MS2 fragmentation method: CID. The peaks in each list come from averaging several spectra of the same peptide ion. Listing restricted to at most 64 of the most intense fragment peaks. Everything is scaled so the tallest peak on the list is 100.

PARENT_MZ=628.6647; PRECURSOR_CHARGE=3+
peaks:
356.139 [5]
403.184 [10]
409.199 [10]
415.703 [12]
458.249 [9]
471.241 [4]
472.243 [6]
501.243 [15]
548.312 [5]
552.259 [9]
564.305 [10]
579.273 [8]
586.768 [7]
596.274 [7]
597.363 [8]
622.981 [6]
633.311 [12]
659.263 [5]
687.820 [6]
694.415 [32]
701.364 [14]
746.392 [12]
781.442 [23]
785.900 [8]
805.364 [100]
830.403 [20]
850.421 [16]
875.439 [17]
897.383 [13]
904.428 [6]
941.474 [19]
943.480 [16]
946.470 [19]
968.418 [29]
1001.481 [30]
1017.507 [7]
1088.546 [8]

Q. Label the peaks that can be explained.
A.
b7++	415.703
y8++	471.241
b8++	472.243
int PSIIH	548.312
b9++	552.259
b5+	564.305
b10-H2O++	586.768
y5+	597.363
precursor-NH3+++	622.981
b12++	687.820
y6+	694.415
b6+	701.364
y7+	781.442
y13++	785.900
b7+	830.403
y14++	850.421
y8+	941.474
b8+	943.480

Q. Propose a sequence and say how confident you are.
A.
  ALEHLHEIC[+57.0215]SPSIIHK - 99%

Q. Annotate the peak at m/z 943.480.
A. m/z 943.480 corresponds to b8+, i.e. the first 8 residues (ALEHLHEI), charge 1+.

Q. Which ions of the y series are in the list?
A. y5, y6, y7, y8, y13 and y14.